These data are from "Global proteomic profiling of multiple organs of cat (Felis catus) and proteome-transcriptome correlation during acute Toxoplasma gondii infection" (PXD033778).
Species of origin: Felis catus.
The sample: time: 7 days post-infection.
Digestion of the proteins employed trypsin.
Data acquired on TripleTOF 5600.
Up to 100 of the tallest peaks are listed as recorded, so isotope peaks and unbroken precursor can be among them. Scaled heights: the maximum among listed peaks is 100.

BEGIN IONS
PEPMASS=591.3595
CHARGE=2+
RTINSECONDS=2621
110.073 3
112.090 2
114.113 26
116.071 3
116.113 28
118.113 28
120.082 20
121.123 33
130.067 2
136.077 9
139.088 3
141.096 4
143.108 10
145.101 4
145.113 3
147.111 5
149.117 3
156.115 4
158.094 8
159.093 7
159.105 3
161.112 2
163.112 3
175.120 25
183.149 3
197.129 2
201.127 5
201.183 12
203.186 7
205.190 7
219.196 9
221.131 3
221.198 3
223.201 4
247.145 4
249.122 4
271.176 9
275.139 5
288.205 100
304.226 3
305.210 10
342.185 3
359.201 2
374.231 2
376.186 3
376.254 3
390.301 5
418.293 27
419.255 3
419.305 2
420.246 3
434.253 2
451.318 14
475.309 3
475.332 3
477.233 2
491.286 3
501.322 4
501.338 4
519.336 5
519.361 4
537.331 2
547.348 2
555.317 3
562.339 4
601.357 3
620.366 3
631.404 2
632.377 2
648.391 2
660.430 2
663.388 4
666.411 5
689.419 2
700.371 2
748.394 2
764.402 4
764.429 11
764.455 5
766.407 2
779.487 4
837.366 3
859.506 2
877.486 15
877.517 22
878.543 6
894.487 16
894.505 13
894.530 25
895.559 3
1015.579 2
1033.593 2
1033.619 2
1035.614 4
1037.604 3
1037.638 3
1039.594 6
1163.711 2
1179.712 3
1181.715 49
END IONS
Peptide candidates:
#1 [+304.2054]-LTFLDLR (confidence 95%)
Molecular formula: C48[13C]7H92N13[15N]O14 | Calculated mass: 1180.7123 Da | Mass error: -6.6 ppm | Explained intensity: 53% | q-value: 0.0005
Interpreted peaks: 288.205 is y2, 1181.715 is precursor, 121.123 is tag reporter, 116.113 is tag reporter, 118.113 is tag reporter, 418.293 is b1, 114.113 is tag reporter, 175.120 is y1, 894.530 is b5, 764.429 is y6, 305.210 is intact tag, 271.176 is y2-NH3, 158.094 is y1-NH3, 519.336 is b2, 666.411 is b3, 390.301 is a1, 501.338 is b2-H2O, 779.487 is b4, 663.388 is y5, 376.186 is internal FLD, 648.391 is b3-H2O, 477.233 is internal TFLD